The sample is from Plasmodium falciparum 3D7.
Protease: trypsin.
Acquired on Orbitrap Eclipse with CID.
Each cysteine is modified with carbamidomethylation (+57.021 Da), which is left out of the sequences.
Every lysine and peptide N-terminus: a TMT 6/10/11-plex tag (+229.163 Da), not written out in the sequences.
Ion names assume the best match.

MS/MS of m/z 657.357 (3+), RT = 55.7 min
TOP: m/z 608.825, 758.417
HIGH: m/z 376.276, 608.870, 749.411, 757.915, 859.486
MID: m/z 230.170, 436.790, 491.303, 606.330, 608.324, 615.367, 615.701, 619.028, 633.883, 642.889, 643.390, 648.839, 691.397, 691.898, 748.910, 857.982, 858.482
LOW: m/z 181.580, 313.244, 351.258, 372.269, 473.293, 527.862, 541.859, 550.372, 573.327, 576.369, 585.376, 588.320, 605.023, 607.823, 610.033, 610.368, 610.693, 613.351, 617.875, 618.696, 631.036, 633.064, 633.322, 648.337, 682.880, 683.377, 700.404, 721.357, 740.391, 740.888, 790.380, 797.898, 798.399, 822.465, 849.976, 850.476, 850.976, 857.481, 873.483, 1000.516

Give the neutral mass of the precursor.
That works out to 1969.049 Da: (m/z − 1.00728) × 3.

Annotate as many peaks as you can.
376.276 -> y1 +K | 491.303 -> y2 +D | 606.330 -> y3 +D | 721.357 -> y4 +D | 372.269 -> b2++ +KR | 436.790 -> b3++ +E | 541.859 -> b5++ +PL | 740.391 -> b8++ +S(ph)DD | 797.898 -> b9++ +D | 473.293 -> y2-H2O | 588.320 -> y3-H2O | 790.380 -> y5-H3PO4 | 1000.516 -> y7-H3PO4 | 576.369 -> b6-H3PO4++ | 633.883 -> b7-H3PO4++ | 691.397 -> b8-H3PO4++ | 748.910 -> b9-H3PO4++ | 230.170 -> tag ion | 691.898 -> b8-H3PO4++ 13C | 740.888 -> b8++ 13C | 749.411 -> b9-H3PO4++ 13C | 798.399 -> b9++ 13C

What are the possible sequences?
KREPLS(ph)DDDK
Reliability: confident

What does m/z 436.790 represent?
The m/z 436.790 peak is b3++, meaning the first 3 residues (KRE), charge 2+.

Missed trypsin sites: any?
2, C-terminal to K1 and R2.

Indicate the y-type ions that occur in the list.
y1, y2, y3 and y4.

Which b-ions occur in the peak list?
b2, b3, b5, b8 and b9.